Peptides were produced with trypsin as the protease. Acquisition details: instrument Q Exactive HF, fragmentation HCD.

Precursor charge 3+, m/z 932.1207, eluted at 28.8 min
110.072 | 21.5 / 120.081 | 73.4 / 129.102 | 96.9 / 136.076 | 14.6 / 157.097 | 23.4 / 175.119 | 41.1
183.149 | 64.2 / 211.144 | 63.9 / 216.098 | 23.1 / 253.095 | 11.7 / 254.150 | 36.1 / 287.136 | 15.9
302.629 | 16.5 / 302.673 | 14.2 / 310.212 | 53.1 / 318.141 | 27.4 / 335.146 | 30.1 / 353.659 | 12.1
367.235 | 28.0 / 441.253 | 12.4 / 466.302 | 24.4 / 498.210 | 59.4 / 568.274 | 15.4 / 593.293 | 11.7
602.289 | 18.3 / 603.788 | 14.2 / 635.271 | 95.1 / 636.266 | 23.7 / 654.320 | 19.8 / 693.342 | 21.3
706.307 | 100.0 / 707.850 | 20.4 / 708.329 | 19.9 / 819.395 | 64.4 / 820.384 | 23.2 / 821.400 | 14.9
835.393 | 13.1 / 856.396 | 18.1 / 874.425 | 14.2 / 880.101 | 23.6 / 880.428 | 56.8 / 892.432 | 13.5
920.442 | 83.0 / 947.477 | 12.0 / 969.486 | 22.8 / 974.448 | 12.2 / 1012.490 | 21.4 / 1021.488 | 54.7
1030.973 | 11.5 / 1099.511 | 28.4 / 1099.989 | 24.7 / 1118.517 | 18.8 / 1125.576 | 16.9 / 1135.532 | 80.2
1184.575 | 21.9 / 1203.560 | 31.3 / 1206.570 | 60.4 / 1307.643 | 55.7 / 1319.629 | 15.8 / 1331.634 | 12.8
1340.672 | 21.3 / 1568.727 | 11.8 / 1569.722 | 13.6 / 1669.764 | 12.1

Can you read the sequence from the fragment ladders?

The neutral mass of the precursor (m/z 932.1207, 3+) is 2793.340 Da.

y ions in order from the C-terminus, measured from water plus a proton (19.018):
y1 175.119: +156.101 = R
y2 335.146: +160.027 = C(+57.02)
y3 498.210: +163.064 = Y
y4 635.271: +137.061 = H
y5 706.307: +71.036 = A
y6 819.395: +113.088 = L/I
y7 920.442: +101.047 = T
y8 1021.488: +101.046 = T
y9 1135.532: +114.044 = N
y10 1206.570: +71.038 = A
y(n) 1568.727: +362.157 = unidentified residues
y(n) 1669.764: +101.037 = T
From the last y ion to the intact peptide (MH+): 1124.58 = unidentified residues

b ladder, read from the N-terminal end, beginning with a proton (1.007):
b(n) 157.097: +156.090 = a gap, perhaps R, or G + V
b(n) 254.150: +97.053 = P
b(n) 367.235: +113.085 = L/I
b(n) 466.302: +99.067 = V
b(n) 1012.490: +546.188 = unidentified residues
b(n) 1125.576: +113.086 = L/I
b(n) 1340.672: +215.096 = a gap, perhaps N + T, or Q + S

Joining the ladders at b 1340.672 and y 1568.727: 114.04 = possibly N, or G + G
Joining the ladders at b 1340.672 and y 1206.570: 248.11 = a gap, perhaps F + T

So far the sequence reads [156.090]PLV[546.188]LT[114.04][248.11]ANTTLAHYC(cam)R, with masses in place of the unread parts. Mass does not tell L from I, so L stands for either.

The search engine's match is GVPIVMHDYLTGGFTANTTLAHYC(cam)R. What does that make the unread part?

- GV: calculated 156.090, observed 156.090
- MHDY: calculated 546.190, observed 546.188
- GG: calculated 114.043, observed 114.04
- FT: calculated 248.116, observed 248.11
The whole peptide comes to 2793.337 Da, against 2793.340 measured.

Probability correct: 99%
Identified fragments:
| m/z | ion |
|---|---|
| 175.12 | y1 +R |
| 335.15 | y2 +C(cam) |
| 498.21 | y3 +Y |
| 635.27 | y4 +H |
| 318.14 | y4++ |
| 706.31 | y5 +A |
| 353.66 | y5++ |
| 819.40 | y6 +L |
| 920.44 | y7 +T |
| 1021.49 | y8 +T |
| 1135.53 | y9 +N |
| 568.27 | y9++ |
| 1206.57 | y10 +A |
| 603.79 | y10++ |
| 654.32 | y11++ +T |
| 1568.73 | y14 +GGF |
| 1669.76 | y15 +T |
| 835.39 | y15++ |
| 1030.97 | y18++ +DYL |
| 1099.51 | y19++ +H |
| 1319.63 | y23++ |
| 157.10 | b2 +GV |
| 254.15 | b3 +P |
| 367.24 | b4 +I |
| 466.30 | b5 +V |
| 1012.49 | b9 |
| 1125.58 | b10 +L |
| 1340.67 | b13 +TGG |
| 1118.52 | y9-NH3 |
| 821.40 | b16-H2O++ |
| 129.10 | a2 |
| 183.15 | int(PI-CO) |
| 211.14 | int(PI) |
| 216.10 | int(NT) |
| 253.10 | int(HD) |
| 287.14 | int(TAN) |
| 310.21 | int(VPI) |
| 441.25 | int(PIVM) |
| 693.34 | int(PIVMHD) |
| 110.07 | imm H |
| 120.08 | imm F |
| 136.08 | imm Y |
| 1569.72 | y14 isotope |